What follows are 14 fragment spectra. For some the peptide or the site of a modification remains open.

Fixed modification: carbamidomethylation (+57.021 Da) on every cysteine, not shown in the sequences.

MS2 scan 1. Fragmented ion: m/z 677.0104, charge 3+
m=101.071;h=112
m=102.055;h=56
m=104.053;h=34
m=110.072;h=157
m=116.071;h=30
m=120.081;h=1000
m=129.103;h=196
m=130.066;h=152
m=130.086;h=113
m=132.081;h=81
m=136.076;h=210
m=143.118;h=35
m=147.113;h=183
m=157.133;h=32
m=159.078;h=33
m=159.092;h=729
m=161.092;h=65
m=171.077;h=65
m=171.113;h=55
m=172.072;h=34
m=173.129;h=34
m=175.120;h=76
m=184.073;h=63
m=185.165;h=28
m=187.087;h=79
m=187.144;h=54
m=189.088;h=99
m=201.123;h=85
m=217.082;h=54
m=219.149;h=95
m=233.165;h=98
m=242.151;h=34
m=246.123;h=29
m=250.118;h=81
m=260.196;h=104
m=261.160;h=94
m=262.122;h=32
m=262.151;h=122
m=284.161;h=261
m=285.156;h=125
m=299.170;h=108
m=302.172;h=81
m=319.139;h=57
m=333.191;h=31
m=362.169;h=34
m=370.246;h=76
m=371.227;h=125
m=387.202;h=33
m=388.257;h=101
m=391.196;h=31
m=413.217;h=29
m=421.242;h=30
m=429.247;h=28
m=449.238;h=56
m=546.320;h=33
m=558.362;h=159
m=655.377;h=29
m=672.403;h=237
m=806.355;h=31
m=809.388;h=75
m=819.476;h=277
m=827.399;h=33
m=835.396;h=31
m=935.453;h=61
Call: TSLFVDTGDSWFNGIQLK as its M+1 isotope, 99%
Mods: none | Matched intensity: 74% | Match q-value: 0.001 | Order not shown by the fragments: T1-S2, V5-W11, G14-I15
Assignments: 147.113: y1, 260.196: y2, 388.257: y3, 558.362: y5, 672.403: y6, 819.476: y7, 189.088: b2, 302.172: b3, 449.238: b4, 129.103: y1-H2O, 130.086: y1-NH3, 370.246: y3-H2O, 371.227: y3-NH3, 655.377: y6-NH3, 171.077: b2-H2O, 284.161: b3-H2O, 161.092: a2, 421.242: a4, 143.118: int GI-CO, 159.078: int TG, 171.113: int GI, 172.072: int NG, 173.129: int SL-CO, 201.123: int SL, 217.082: int DT, 233.165: int LF-CO, 242.151: int IQ, 261.160: int LF, 285.156: int NGI, 299.170: int GIQ, 319.139: int FNG, 362.169: int FVD, 413.217: int NGIQ, 101.071: immonium Q, 120.081: immonium F, 159.092: immonium W

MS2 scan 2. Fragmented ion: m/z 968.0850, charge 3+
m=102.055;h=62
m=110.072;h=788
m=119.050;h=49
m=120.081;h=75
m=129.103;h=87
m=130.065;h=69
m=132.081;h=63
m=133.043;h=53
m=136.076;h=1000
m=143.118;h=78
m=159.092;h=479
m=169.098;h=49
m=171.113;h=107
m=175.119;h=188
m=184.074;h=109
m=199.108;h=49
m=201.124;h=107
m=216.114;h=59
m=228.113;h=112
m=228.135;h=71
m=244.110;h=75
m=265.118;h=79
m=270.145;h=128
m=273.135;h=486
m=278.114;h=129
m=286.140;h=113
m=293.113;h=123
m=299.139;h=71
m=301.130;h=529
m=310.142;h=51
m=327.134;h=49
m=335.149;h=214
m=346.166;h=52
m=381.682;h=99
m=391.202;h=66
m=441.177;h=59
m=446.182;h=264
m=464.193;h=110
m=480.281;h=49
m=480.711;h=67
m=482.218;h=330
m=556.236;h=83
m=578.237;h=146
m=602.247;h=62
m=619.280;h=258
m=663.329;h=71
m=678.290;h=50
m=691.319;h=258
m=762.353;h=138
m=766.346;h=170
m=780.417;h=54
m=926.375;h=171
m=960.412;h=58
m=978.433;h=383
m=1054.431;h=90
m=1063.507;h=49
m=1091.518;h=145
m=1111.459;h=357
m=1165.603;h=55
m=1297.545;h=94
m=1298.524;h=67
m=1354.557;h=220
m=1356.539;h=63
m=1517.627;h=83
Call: HYYNLATDIYEYGWGQCFHFCR as its M+2 isotope, 99%
Mods: only the fixed ones | Matched intensity: 84% | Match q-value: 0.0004 | Order not shown by the fragments: H1-Y2, T7-D8, Y10-E11
Assignments: 175.119: y1, 335.149: y2, 482.218: y3, 619.280: y4, 310.142: y4^2+, 766.346: y5, 926.375: y6, 1054.431: y7, 1111.459: y8, 556.236: y8^2+, 1297.545: y9, 1354.557: y10, 1517.627: y11, 301.130: b2, 464.193: b3, 578.237: b4, 691.319: b5, 346.166: b5^2+, 762.353: b6, 381.682: b6^2+, 978.433: b8, 1091.518: b9, 602.247: y4-NH3, 446.182: b3-H2O, 960.412: b8-H2O, 480.711: b8-H2O^2+, 273.135: a2, 663.329: a5, 216.114: int GW-CO, 228.135: int NL, 244.110: int GW, 265.118: int YE-CO, 278.114: int YN, 293.113: int YE, 299.139: int YY-CO, 327.134: int YY, 441.177: int YYN, 102.055: immonium E, 110.072: immonium H, 120.081: immonium F, 133.043: immonium C(cam), 136.076: immonium Y, 159.092: immonium W

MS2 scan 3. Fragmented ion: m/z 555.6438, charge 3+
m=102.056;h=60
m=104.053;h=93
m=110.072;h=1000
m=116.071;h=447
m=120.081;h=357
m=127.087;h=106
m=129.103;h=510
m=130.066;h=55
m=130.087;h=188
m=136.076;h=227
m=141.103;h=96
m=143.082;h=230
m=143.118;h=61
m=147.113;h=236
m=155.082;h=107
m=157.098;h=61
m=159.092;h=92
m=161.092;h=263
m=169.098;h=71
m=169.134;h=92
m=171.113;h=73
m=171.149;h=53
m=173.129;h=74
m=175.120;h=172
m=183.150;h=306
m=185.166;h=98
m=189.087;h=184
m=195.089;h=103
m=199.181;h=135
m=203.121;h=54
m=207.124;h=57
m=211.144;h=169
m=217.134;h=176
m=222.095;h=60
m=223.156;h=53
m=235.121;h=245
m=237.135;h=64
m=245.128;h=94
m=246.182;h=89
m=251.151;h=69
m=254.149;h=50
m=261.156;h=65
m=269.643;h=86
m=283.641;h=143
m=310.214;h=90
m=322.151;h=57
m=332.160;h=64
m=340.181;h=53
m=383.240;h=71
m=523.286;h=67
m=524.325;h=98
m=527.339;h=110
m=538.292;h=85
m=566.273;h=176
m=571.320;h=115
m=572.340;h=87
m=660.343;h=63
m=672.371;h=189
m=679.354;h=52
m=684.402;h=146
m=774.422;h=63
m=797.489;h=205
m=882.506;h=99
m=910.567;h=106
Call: STPFSPHIILSTHVK as its M+1 isotope, 99%
Mods: none | Matched intensity: 42% | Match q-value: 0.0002 | Order not shown by the fragments: S1-T2, P3-H7, S11-T12
Assignments: 147.113: y1, 246.182: y2, 383.240: y3, 571.320: y5, 684.402: y6, 797.489: y7, 910.567: y8, 189.087: b2, 129.103: y1-H2O, 130.087: y1-NH3, 161.092: a2, 322.151: int SPH, 332.160: int PFS, 566.273: int PFSPH, 679.354: int PFSPHI, 110.072: immonium H, 120.081: immonium F

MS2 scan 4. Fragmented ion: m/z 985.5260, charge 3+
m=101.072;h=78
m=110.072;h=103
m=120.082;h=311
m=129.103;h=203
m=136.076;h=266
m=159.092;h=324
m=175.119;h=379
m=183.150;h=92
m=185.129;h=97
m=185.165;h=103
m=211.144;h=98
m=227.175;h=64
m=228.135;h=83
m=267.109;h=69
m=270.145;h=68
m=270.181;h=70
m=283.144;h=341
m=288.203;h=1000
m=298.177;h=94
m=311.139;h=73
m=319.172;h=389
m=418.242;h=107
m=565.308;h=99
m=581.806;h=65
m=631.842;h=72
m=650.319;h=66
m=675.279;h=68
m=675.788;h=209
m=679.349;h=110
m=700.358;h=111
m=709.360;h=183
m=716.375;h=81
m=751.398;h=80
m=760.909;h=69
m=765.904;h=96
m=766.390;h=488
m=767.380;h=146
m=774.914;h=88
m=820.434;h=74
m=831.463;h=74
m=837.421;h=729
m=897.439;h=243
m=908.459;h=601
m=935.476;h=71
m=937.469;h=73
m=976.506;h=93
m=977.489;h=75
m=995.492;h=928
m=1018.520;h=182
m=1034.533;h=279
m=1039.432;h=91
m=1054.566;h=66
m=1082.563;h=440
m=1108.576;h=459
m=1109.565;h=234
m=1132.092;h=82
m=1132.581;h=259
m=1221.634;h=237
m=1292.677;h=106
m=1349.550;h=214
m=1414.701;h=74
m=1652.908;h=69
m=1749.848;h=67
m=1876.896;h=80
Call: VWGVGIHADVVQSSLIALLSAASNFVGSR as its M+1 isotope, 90%; VWGVGIHADVVQ(+0.98)SSLIALLSAASNFVGSR, 10%
Mods: none | Matched intensity: 52% | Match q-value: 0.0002 | Order not shown by the fragments: V1-A8, V11-L15, A17-L18, G27-S28
Assignments for the leading candidate: 175.119: y1, 319.172: y3, 418.242: y4, 565.308: y5, 679.349: y6, 766.390: y7, 837.421: y8, 908.459: y9, 995.492: y10, 1108.576: y11, 1292.677: y13, 820.434: b8, 935.476: b9, 1034.533: b10, 774.914: b15^2+, 831.463: b16^2+, 977.489: y10-H2O, 709.360: b14-H2O^2+, 765.904: b15-H2O^2+, 185.129: int IA, 227.175: int LI, 228.135: int VQ, 270.181: int VGI, 101.072: immonium Q, 110.072: immonium H, 120.082: immonium F, 159.092: immonium W

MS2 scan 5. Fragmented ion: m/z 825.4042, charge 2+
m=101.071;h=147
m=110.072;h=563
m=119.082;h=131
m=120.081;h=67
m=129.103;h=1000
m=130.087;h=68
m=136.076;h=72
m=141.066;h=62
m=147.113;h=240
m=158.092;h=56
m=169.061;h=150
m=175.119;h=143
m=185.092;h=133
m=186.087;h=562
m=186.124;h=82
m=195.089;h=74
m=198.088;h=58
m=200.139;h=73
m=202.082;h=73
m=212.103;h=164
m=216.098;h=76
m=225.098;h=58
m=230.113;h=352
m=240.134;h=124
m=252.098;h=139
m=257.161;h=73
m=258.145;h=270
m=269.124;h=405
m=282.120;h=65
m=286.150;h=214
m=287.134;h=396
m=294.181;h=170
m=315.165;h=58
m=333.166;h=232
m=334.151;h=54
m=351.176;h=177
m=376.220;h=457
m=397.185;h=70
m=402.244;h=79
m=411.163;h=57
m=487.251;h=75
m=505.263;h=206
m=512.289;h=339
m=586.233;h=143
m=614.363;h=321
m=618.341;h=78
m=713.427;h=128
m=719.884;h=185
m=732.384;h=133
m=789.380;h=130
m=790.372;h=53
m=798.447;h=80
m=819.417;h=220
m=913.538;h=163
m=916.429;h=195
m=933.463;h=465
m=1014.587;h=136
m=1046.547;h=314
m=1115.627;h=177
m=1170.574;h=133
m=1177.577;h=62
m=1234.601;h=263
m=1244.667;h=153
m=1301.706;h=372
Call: ANTQGMINSNLETQK as its M+1 isotope, 99%
Mods: none | Matched intensity: 58% | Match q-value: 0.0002 | Order not shown by the fragments: T13-Q14
Assignments: 147.113: y1, 376.220: y3, 505.263: y4, 618.341: y5, 732.384: y6, 819.417: y7, 933.463: y8, 1046.547: y9, 1177.577: y10, 1234.601: y11, 789.380: y14^2+, 186.087: b2, 287.134: b3, 129.103: y1-H2O, 130.087: y1-NH3, 257.161: y2-H2O, 258.145: y2-NH3, 487.251: y4-H2O, 916.429: y8-NH3, 169.061: b2-NH3, 269.124: b3-H2O, 397.185: b4-H2O, 586.233: b6-NH3, 158.092: a2, 198.088: int NT-H2O, 202.082: int NS, 212.103: int TQ-H2O, 216.098: int NT, 230.113: int TQ, 315.165: int INS, 101.071: immonium Q

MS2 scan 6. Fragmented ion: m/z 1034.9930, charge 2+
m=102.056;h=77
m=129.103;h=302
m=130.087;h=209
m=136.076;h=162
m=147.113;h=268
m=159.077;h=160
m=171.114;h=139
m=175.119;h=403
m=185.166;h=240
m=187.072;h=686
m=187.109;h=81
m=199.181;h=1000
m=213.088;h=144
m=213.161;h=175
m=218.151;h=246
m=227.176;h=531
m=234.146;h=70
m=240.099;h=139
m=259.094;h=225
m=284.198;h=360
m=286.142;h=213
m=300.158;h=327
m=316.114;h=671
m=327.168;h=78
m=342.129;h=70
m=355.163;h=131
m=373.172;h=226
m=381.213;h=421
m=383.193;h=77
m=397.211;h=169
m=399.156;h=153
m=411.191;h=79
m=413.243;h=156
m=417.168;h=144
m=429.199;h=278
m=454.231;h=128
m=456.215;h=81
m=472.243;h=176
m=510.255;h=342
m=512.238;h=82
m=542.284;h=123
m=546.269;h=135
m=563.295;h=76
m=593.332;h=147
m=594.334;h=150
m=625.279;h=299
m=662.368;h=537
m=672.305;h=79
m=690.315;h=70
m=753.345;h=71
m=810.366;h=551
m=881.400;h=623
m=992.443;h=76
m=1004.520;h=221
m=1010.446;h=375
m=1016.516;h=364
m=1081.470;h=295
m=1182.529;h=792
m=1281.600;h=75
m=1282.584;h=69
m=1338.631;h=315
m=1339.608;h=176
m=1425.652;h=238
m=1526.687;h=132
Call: LLGEETSGVTAEAGQDEYAK as its M+1 isotope, 99%
Mods: none | Matched intensity: 69% | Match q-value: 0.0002 | Order not shown by the fragments: none
Assignments: 147.113: y1, 218.151: y2, 381.213: y3, 510.255: y4, 625.279: y5, 753.345: y6, 810.366: y7, 881.400: y8, 1010.446: y9, 1081.470: y10, 1182.529: y11, 1281.600: y12, 1338.631: y13, 1425.652: y14, 1526.687: y15, 227.176: b2, 284.198: b3, 413.243: b4, 542.284: b5, 129.103: y1-H2O, 130.087: y1-NH3, 992.443: y9-H2O, 199.181: a2, 159.077: int GE-CO, 171.114: int LG, 187.072: int GE, 259.094: int EE, 300.158: int LGE, 316.114: int GEE, 373.172: int TAEA, 429.199: int LGEE, 102.056: immonium E, 136.076: immonium Y

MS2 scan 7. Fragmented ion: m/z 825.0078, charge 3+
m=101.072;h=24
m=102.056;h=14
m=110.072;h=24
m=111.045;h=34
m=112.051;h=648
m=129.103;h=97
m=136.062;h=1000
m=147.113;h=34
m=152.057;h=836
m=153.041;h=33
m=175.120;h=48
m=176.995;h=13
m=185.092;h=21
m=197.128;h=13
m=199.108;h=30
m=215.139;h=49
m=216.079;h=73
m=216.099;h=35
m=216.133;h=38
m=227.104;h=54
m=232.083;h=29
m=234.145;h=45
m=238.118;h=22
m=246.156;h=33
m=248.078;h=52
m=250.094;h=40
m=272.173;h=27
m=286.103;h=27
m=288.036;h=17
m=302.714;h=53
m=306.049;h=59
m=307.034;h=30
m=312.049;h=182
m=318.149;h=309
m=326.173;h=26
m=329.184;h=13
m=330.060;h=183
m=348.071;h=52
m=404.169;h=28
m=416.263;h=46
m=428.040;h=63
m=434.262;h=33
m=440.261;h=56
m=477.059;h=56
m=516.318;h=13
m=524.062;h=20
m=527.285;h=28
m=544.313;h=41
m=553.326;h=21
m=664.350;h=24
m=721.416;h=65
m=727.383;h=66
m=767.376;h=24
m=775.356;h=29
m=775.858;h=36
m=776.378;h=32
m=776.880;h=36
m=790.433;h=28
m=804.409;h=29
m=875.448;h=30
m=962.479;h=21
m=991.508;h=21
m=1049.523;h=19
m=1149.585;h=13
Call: SKSQIPES(+79.97)SDGESSAS(+79.97)ATETVSK as its M+1 isotope, 35%; SKSQIPESS(+79.97)DGESSAS(+79.97)ATETVSK as its M+1 isotope, 35%; SKSQIPESSDGES(+79.97)SAS(+79.97)ATETVSK as its M+1 isotope, 5%
Assignments for the leading candidate: 147.113: y1, 234.145: y2, 434.262: y4, 664.350: y6, 216.133: b2, 544.313: b5, 129.103: y1-H2O, 804.409: y8-H3PO4, 875.448: y9-H3PO4, 962.479: y10-H3PO4, 1049.523: y11-H3PO4, 199.108: b2-NH3, 527.285: b5-NH3, 516.318: a5, 101.072: immonium Q, 102.056: immonium E

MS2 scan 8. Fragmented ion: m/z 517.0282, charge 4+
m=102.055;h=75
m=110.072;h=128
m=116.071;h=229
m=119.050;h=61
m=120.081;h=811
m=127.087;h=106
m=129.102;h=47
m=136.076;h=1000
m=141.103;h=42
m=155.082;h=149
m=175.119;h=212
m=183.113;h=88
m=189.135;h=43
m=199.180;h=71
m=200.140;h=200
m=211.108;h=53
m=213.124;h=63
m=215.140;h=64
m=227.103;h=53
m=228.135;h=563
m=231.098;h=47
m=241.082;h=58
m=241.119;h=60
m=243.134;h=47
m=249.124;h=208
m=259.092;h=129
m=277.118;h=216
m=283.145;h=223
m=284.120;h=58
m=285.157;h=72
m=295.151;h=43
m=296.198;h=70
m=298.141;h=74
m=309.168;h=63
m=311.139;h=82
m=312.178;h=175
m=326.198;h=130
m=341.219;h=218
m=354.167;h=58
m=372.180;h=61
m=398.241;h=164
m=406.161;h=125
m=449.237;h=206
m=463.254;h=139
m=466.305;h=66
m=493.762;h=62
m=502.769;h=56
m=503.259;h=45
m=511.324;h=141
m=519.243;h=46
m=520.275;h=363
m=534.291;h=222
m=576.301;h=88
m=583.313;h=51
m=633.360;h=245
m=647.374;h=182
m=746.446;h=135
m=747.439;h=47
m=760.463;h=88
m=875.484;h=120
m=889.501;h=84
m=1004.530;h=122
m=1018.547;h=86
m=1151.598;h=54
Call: none found

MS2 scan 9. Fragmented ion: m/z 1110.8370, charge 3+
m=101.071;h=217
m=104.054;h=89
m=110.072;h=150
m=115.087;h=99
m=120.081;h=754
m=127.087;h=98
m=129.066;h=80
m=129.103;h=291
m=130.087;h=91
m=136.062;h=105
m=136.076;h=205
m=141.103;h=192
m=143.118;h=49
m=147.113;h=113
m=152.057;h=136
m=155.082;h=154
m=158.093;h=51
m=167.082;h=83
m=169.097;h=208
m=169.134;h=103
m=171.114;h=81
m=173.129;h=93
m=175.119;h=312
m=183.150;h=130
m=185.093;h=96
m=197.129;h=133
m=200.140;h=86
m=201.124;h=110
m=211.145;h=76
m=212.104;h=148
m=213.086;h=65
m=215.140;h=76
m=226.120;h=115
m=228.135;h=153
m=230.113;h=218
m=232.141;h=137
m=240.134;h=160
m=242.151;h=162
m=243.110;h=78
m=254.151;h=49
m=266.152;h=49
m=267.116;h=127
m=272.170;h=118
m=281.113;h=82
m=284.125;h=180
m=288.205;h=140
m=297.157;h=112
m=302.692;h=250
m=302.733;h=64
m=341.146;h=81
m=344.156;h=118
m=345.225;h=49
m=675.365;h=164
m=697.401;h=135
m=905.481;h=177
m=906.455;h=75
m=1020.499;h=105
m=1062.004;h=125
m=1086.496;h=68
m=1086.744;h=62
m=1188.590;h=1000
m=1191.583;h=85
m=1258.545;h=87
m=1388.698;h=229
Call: GPPT(+79.97)HDENGEEIQTQNISIPADMVGCIIGR as its M+2 isotope, 65%; GPPTHDENGEEIQT(+79.97)QNISIPADMVGCIIGR as its M+2 isotope, 10%
Assignments for the leading candidate: 175.119: y1, 232.141: y2, 345.225: y3, 675.365: y6, 1020.499: y9, 1188.590: y11, 1388.698: y13, 155.082: b2, 158.093: y1-NH3, 1258.545: b12-H3PO4, 127.087: a2, 284.125: int PAD, 344.156: int TQN, 101.071: immonium Q, 104.054: immonium M, 110.072: immonium H

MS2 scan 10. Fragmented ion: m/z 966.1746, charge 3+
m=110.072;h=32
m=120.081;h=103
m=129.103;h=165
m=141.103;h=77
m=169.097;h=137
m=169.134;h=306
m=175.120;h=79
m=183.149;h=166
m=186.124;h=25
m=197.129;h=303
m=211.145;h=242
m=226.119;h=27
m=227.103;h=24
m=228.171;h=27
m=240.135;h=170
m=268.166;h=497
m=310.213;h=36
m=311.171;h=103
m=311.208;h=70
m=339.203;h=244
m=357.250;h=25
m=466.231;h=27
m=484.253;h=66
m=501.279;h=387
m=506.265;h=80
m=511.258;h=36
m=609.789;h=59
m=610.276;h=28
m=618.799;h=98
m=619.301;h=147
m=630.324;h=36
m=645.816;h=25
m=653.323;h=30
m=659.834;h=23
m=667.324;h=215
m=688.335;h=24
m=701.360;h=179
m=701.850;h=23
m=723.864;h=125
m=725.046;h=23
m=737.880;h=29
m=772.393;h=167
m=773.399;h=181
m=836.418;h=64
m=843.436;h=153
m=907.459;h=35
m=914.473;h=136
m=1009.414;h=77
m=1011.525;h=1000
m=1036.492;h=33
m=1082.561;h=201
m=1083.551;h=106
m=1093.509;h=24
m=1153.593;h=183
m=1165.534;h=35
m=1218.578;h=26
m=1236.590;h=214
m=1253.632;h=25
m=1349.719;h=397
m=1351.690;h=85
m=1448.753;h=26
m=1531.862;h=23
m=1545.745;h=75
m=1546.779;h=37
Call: VKGDLGHEAEEAPLVPVAAPAAAAEPAASR as its M+2 isotope, 99%
Mods: none | Matched intensity: 85% | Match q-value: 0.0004 | Order not shown by the fragments: V1-K2, G3-E8, P16-V17, P26-S29
Assignments: 175.120: y1, 501.279: y5, 630.324: y6, 701.360: y7, 772.393: y8, 843.436: y9, 914.473: y10, 1011.525: y11, 506.265: y11^2+, 1082.561: y12, 1153.593: y13, 1349.719: y15, 228.171: b2, 836.418: b8, 907.459: b9, 1036.492: b10, 1165.534: b11, 1236.590: b12, 618.799: b12^2+, 667.324: b13^2+, 723.864: b14^2+, 773.399: b15^2+, 484.253: y5-NH3, 211.145: b2-NH3, 268.166: b3-NH3, 1218.578: b12-H2O, 609.789: b12-H2O^2+, 610.276: b12-NH3^2+, 1351.690: b29-H2O^2+, 141.103: int AP-CO, 169.097: int AP, 169.134: int VP-CO, 186.124: int KG, 197.129: int VP, 227.103: int EP, 240.135: int AAP, 310.213: int PLV, 311.171: int AAPA, 339.203: int PVAA, 110.072: immonium H, 619.301: b12^2+ isotope

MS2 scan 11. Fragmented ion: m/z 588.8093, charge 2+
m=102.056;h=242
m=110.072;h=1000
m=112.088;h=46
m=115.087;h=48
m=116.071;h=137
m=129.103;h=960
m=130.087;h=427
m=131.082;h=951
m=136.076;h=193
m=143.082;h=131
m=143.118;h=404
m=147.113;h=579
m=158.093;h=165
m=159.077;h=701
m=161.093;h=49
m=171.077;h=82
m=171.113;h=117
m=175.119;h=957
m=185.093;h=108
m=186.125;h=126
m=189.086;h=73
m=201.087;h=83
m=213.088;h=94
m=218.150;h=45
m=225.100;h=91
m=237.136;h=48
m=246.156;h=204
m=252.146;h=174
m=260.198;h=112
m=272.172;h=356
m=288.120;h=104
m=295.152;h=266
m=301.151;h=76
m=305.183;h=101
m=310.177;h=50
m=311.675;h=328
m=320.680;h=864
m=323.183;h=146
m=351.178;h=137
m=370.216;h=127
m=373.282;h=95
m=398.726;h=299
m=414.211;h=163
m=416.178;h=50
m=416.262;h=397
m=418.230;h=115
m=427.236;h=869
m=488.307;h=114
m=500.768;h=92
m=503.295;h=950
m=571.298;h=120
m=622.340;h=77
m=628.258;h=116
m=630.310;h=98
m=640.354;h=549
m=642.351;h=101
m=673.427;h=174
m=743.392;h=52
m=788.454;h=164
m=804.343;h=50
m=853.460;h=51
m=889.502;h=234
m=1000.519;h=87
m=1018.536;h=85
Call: SAETDGKDLIK, 99%
Mods: none | Matched intensity: 33% | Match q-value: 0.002 | Order not shown by the fragments: S1-A2, G6-K7
Assignments: 147.113: y1, 260.198: y2, 373.282: y3, 488.307: y4, 673.427: y6, 788.454: y7, 889.502: y8, 1018.536: y9, 159.077: b2, 288.120: b3, 804.343: b8, 129.103: y1-H2O, 130.087: y1-NH3, 500.768: y9-H2O^2+, 131.082: a2, 301.151: int DGK, 416.178: int DGKD, 102.056: immonium E

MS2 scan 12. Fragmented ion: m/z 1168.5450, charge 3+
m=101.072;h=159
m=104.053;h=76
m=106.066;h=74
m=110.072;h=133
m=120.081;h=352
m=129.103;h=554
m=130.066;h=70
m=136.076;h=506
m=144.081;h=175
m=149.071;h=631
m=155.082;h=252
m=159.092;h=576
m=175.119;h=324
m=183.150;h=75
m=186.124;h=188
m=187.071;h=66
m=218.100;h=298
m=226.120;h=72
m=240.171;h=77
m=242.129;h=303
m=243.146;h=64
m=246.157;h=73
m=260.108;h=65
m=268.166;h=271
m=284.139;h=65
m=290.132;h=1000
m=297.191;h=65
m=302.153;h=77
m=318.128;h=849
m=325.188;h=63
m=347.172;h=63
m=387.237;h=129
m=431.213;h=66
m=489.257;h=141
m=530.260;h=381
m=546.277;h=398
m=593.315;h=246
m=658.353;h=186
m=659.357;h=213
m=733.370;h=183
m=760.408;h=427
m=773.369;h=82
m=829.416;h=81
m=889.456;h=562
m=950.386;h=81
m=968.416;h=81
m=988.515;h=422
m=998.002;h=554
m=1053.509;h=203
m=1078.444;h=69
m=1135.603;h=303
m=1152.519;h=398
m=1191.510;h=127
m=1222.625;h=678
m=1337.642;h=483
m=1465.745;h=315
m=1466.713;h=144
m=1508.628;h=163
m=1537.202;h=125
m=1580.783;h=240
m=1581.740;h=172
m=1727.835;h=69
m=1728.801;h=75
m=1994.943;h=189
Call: WMIGGKEDEN(+0.98)GYQPGLFDKDSFVETLGGWAR, 70%; WMIGGKEDENGYQPGLFDKDSFVETLGGWAR as its M+1 isotope, 15%; WMIGGKEDENGYQ(+0.98)PGLFDKDSFVETLGGWAR, 10%
Assignments for the leading candidate: 175.119: y1, 246.157: y2, 489.257: y4, 546.277: y5, 659.357: y6, 760.408: y7, 889.456: y8, 988.515: y9, 1135.603: y10, 1222.625: y11, 1337.642: y12, 1465.745: y13, 733.370: y13^2+, 1580.783: y14, 1727.835: y15, 998.002: y18^2+, 1537.202: y28^2+, 318.128: b2, 431.213: b3, 1053.509: y19-NH3^2+, 290.132: a2, 155.082: int PG, 186.124: int GK, 226.120: int QP, 243.146: int GGK, 268.166: int PGL, 302.153: int MIG, 530.260: int PGLFD, 658.353: int PGLFDK, 101.072: immonium Q, 104.053: immonium M, 120.081: immonium F, 136.076: immonium Y, 159.092: immonium W

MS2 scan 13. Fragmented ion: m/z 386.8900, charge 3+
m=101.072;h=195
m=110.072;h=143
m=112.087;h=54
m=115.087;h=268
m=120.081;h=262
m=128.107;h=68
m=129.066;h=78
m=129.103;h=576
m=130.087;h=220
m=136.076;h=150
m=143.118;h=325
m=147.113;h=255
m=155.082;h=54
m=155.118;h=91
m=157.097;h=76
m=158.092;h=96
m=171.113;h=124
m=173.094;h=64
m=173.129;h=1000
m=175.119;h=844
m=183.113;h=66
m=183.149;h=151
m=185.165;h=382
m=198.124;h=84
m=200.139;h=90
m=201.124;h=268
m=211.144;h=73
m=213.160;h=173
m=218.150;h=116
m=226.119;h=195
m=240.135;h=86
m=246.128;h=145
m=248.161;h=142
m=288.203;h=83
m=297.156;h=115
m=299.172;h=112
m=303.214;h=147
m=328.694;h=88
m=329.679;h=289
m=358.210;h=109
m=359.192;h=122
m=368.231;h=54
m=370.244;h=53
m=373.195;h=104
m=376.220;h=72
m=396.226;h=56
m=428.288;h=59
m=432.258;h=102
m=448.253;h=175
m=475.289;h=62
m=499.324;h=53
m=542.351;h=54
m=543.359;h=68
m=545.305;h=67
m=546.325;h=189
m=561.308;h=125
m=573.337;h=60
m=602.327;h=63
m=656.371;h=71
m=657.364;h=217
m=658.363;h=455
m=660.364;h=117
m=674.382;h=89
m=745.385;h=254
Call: SLVLSPEEKR as its M+1 isotope, 99%
Mods: none | Matched intensity: 32% | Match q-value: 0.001 | Order not shown by the fragments: S1-L2, V3-L4
Assignments: 175.119: y1, 303.214: y2, 432.258: y3, 561.308: y4, 329.679: y5^2+, 745.385: y6, 373.195: y6^2+, 201.124: b2, 158.092: y1-NH3, 183.113: b2-H2O, 173.129: a2, 112.087: immonium R-NH3

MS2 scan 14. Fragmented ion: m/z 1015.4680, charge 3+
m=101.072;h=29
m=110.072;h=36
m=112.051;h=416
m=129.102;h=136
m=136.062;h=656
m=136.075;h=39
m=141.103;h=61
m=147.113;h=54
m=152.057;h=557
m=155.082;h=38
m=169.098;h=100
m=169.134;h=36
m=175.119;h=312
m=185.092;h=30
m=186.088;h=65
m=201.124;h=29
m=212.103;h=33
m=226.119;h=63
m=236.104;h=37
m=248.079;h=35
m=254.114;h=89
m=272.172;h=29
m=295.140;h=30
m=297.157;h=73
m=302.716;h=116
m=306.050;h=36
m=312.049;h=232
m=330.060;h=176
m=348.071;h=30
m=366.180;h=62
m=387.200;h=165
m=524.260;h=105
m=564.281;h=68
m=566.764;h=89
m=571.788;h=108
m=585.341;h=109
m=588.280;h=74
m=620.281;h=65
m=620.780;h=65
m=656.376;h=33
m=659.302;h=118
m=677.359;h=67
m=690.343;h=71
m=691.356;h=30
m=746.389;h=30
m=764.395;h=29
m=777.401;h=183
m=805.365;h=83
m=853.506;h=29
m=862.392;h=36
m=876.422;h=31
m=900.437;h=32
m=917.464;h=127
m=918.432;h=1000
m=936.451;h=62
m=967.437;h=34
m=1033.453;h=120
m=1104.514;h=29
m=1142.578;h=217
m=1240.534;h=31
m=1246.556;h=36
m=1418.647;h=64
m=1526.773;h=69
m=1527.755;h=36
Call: RGQYDNAGGNVNATPSSLPAQS(+79.97)PGVHPDR as its M+2 isotope, 90%
Mods: phosphorylation on S22 | Matched intensity: 30% | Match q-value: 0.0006 | Order not shown by the fragments: R1-D5, N6-A7, G9-N10, P15-L18, P19-S22, P23-V25, P27-D28
Assignments: 175.119: y1, 387.200: y3, 524.260: y4, 777.401: y7, 1240.534: y11, 620.780: y11^2+, 620.281: b5, 805.365: b7, 862.392: b8, 1033.453: b10, 566.764: b11^2+, 1246.556: b12, 659.302: b13^2+, 1418.647: b14, 1142.578: y11-H3PO4, 571.788: y11-H3PO4^2+, 1526.773: y15-H3PO4, 186.088: int AGG, 297.157: int PAQ, 101.072: immonium Q, 110.072: immonium H, 136.075: immonium Y

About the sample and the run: Source organism: Neurospora crassa. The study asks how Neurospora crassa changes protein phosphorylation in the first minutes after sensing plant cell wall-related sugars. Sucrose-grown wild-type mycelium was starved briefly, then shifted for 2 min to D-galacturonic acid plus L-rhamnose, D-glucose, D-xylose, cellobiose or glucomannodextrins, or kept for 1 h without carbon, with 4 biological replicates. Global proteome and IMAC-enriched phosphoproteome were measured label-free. Digestion was done with trypsin. Measurements were performed with Q Exactive as the instrument.